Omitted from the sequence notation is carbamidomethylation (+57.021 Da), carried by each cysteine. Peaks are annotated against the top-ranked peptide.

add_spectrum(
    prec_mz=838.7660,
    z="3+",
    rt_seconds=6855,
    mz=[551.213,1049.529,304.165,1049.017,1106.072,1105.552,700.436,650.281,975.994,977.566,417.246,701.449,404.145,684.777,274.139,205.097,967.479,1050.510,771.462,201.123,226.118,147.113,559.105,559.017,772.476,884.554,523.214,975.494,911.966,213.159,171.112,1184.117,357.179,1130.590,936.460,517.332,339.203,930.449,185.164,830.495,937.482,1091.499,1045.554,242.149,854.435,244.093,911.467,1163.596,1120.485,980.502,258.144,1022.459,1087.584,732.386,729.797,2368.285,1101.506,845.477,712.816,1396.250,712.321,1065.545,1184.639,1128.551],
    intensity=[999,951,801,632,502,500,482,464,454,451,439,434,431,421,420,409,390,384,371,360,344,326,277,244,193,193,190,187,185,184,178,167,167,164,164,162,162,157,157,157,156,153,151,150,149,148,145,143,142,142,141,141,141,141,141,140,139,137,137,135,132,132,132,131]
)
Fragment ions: 147.113 -> y1+, 201.123 -> y4-NH3++, 205.097 -> b2+, 258.144 -> internal-VGT, 304.165 -> b3+, 417.246 -> b4+, 517.332 -> y5+, 701.449 -> y7+, 830.495 -> y8+, 967.479 -> y17-NH3++, 975.994 -> y17++, 977.566 -> y9+, 1049.017 -> b18++, 1049.529 -> y18++, 1106.072 -> y19++, 1184.117 -> y21++
Match: FGVLFRDDKCAN[Deamidated]LFEALVGTLK
Assignment confidence: 0.85
Mods: deamidation on N12; Chemical formula: C115H180N28O33S; Calculated mass: 2513.2988 Da; Precursor error: -9.0 ppm; Share of listed intensity explained: 38%; Cleavages seen: 11 of 21; Residues whose order the peaks leave open: R6-L13, A16-L17, G19-L21

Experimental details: Species sampled: Homo sapiens. Sample conditions: strain: NB4; material: cells; medium: RPMI-1640; method: label-free nanoLC-MS/MS, Q Exactive, Top10 HCD. The digest was prepared with trypsin. Fragmented by HCD.